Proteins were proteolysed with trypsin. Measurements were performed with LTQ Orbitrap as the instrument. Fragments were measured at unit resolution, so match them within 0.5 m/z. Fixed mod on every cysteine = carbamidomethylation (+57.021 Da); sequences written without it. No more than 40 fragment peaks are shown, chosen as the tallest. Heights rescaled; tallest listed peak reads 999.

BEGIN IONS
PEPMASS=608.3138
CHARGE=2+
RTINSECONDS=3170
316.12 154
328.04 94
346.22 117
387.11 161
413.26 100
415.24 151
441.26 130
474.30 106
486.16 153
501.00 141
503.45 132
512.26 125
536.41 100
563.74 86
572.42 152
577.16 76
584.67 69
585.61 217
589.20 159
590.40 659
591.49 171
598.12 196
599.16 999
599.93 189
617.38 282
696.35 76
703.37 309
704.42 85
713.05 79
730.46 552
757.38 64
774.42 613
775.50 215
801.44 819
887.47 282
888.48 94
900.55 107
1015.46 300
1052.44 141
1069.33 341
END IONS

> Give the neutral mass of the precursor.
Evaluating 2 × (m/z − 1.00728) gives 1214.613 Da.

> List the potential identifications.
AEDVALNEQVK, 99%

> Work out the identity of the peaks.
503.45 is y4, 617.38 is y5 +N, 730.46 is y6 +L, 801.44 is y7 +A, 900.55 is y8 +V, 1015.46 is y9 +D, 316.12 is b3 +AED, 415.24 is b4 +V, 486.16 is b5 +A, 1069.33 is b10, 696.35 is b7-NH3, 1052.44 is b10-NH3, 387.11 is a4

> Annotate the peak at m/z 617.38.
m/z 617.38 is identified as y5, representing the last 5 residues (NEQVK), charge 1+.

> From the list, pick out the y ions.
y4, y5, y6, y7, y8 and y9.

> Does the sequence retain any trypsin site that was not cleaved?
Zero missed sites.